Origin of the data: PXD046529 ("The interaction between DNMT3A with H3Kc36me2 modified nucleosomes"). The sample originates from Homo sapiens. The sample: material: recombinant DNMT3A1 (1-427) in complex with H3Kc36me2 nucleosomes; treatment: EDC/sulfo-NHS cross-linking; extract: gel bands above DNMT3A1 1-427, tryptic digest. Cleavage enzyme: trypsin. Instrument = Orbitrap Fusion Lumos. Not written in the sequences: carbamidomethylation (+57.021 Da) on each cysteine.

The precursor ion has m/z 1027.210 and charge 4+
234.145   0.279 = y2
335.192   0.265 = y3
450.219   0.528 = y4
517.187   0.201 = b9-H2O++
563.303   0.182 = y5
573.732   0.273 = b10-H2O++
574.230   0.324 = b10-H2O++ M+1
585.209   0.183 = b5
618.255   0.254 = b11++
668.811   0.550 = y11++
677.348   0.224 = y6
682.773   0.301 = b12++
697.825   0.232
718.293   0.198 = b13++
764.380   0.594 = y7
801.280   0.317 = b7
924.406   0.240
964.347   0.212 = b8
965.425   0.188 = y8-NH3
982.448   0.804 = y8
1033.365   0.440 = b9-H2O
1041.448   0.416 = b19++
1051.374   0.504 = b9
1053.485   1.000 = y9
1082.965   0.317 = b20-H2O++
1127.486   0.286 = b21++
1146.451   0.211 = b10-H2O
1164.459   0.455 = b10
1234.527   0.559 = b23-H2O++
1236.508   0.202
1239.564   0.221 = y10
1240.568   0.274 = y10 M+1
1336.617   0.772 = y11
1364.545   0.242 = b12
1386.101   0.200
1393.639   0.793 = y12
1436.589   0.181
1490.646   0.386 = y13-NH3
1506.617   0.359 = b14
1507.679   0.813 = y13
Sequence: HM(ox)NADTDYSIAEAAFNKGETAMTINGPWAW(diox)SNIDTSK
Estimated confidence: 90%
Modified residues: oxidation on M2 and dioxidation on W30; Molecular formula: C176H261N47O63S2; Calculated mass: 4104.8106 Da; Share of listed intensity explained: 93%; Bonds covered: 23 of 36; Source protein: Maltose/maltodextrin-binding periplasmic protein (malE, P0AEX9); Taxon: Escherichia coli